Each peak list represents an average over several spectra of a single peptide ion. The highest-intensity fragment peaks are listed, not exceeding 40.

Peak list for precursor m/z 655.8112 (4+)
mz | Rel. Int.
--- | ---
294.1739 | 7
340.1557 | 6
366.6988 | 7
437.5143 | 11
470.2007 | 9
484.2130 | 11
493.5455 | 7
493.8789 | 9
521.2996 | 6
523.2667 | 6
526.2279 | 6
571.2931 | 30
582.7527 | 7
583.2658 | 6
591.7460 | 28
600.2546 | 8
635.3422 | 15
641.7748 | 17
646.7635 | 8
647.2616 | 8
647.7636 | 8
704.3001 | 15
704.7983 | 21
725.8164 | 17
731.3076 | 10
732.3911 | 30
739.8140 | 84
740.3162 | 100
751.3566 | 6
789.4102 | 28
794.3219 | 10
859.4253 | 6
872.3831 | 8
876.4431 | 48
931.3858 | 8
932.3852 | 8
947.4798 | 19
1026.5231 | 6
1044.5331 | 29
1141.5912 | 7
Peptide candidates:
1) [+42.0106]-SWFGHHHHNQ[+0.9840]PAPPASGPNQVFK, moderate, 70%
2) [+42.0106]-SWFGHHHHN[+0.9840]QPAPPASGPNQVFK, very weak, 30%
Ion assignments, assuming the first:
294.17	y2
521.30	y4
635.34	y5
732.39	y6
366.70	y6++
789.41	y7
876.44	y8
947.48	y9
1044.53	y10
1141.59	y11
571.29	y11++
794.32	b6
931.39	b7
591.75	b9++
704.80	b11++
470.20	b11+++
740.32	b12++
493.88	b12+++
526.23	b13+++
859.43	y8-NH3
1026.52	y10-H2O
582.75	b9-H2O++
647.26	b10-H2O++
647.76	b10-NH3++
731.31	b12-H2O++
340.16	internal PNQ
932.39	b7 isotope

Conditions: Sample organism: Zea mays. Fragment ions were generated by CID.